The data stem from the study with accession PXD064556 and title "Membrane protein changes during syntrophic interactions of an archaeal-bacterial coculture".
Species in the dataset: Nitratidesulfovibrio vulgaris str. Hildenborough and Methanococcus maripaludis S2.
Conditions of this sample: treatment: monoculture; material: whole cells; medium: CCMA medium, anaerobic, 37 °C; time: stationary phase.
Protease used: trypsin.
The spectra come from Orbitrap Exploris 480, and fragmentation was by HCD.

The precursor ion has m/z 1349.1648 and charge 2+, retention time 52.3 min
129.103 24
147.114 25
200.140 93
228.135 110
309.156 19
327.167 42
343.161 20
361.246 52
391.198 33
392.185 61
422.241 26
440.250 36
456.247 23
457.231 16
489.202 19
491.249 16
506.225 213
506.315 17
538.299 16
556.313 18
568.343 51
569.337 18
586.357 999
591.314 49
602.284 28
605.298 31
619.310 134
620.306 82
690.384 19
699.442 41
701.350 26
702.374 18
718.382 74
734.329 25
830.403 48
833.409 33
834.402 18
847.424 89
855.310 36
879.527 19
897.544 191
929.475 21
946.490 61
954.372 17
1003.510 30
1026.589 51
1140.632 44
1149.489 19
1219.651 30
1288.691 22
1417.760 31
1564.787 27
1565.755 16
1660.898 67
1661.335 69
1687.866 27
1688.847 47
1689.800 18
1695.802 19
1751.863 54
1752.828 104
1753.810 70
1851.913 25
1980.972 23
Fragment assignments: 129.103 = y1-H2O; 147.114 = y1; 200.140 = a2; 228.135 = b2; 309.156 = int. PQT-H2O; 327.167 = int. PQT; 361.246 = y3; 391.198 = b3; 392.185 = int. IYD; 440.250 = int. TIPQ; 457.231 = int. DIVE; 489.202 = b4-NH3; 491.249 = int. YDIV; 506.225 = b4; 568.343 = y5-H2O; 569.337 = y5-NH3; 586.357 = y5; 591.314 = a5; 602.284 = b5-NH3; 619.310 = b5; 690.384 = a6; 699.442 = y6; 701.350 = b6-NH3; 718.382 = b6; 830.403 = b7-NH3; 847.424 = b7; 879.527 = y8-H2O; 897.544 = y8; 946.490 = b8; 1003.510 = b9; 1026.589 = y9; 1140.632 = y10
Leading candidate: NIYDIVEVGMM[Oxidation]EFNEPTIPQTIK
Certainty: low
Other candidates: NIYDIVEVGM[Oxidation]MEFNEPTIPQTIK, low
Protein's organism: Methanococcus maripaludis